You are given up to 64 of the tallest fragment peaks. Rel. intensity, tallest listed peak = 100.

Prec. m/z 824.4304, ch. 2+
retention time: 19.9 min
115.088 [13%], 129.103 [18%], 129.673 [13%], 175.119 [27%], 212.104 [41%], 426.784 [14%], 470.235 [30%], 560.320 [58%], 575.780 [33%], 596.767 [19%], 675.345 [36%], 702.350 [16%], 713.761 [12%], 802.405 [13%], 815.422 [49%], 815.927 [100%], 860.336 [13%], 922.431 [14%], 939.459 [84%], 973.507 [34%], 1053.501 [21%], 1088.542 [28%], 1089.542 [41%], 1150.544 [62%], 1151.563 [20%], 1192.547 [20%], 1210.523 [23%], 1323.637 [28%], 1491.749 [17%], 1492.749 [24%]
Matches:
* RPFVVTASDDQSGIR | 0.90
Mods: none
Formula: C70H114N22O24
Calculated mass: 1646.8376 Da
Mass error: +5.2 ppm
From protein: M23 family peptidase (C3Y92_12960, A0A4P6HLM7)
Position in protein: 62-76
Residues the ladder does not order: P2-D9, Q11-I14
Fragment assignments: 175.119 is y(1), 560.320 is y(5), 675.345 is y(6), 1491.749 is y(14), 973.507 is b(9), 1088.542 is b(10), 815.422 is parent-H2O^2, 1492.749 is y(14)+i

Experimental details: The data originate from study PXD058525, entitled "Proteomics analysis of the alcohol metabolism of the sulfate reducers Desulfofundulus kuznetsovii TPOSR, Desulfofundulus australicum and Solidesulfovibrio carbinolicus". The sample: material: cells; genotype: wild type; treatment: electron donor: methanol; dose: 20 mM; medium: sulfate basal medium with cobalt and vitamin B12; time: mid-exponential phase. enzyme=trypsin. The instrument was Orbitrap Exploris 480, and the fragmentation method was HCD.